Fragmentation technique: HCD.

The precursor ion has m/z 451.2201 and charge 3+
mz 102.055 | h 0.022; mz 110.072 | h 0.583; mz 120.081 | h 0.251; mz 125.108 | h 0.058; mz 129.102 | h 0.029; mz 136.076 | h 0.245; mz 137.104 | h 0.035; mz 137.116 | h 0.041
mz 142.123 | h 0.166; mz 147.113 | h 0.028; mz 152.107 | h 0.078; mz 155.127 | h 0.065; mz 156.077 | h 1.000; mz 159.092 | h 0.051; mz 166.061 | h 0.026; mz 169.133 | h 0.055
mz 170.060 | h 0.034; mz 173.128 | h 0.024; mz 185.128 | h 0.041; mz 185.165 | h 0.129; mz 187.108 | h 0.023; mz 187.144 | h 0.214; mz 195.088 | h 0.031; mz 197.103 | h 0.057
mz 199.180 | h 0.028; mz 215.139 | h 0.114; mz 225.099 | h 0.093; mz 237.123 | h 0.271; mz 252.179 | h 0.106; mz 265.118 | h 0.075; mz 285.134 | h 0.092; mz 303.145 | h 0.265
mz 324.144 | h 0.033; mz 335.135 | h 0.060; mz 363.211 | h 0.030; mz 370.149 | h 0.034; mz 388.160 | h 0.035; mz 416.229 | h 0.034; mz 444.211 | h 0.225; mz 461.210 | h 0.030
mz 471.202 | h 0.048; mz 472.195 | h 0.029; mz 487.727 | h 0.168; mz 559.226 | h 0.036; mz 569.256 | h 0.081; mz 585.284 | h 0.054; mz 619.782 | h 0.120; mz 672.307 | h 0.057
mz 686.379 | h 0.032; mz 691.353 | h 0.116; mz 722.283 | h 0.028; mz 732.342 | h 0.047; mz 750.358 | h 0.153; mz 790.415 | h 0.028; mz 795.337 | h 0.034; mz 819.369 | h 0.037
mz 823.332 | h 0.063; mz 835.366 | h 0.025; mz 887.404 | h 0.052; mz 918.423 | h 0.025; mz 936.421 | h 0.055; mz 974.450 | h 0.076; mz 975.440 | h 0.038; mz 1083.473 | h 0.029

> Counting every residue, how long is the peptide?
11 residues in total.

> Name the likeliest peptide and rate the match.
* LTYSHGNYLFH (confidence 99%)

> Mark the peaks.
y1 at 156.077 | y2 at 303.145 | y3 at 416.229 | y6 at 750.358 | y7²⁺ at 444.211 | y8 at 974.450 | y8²⁺ at 487.727 | y9²⁺ at 569.256 | y10²⁺ at 619.782 | b2 at 215.139 | b8 at 936.421 | y2-H2O at 285.134 | a2 at 187.144 | internal HG at 195.088 | internal SH-CO at 197.103 | internal SH at 225.099 | internal TY-CO at 237.123 | internal TY at 265.118 | internal GNY at 335.135 | internal YSH-H2O at 370.149 | internal YSH at 388.160 | internal HGNY at 472.195 | immonium H at 110.072 | immonium F at 120.081 | immonium Y at 136.076

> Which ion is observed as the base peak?
Peak m/z 156.077 -> y1: the last residue (H), charge 1+.

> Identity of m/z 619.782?
The signal at m/z 619.782 corresponds to y10²⁺, namely the last 10 residues (TYSHGNYLFH), charge 2+.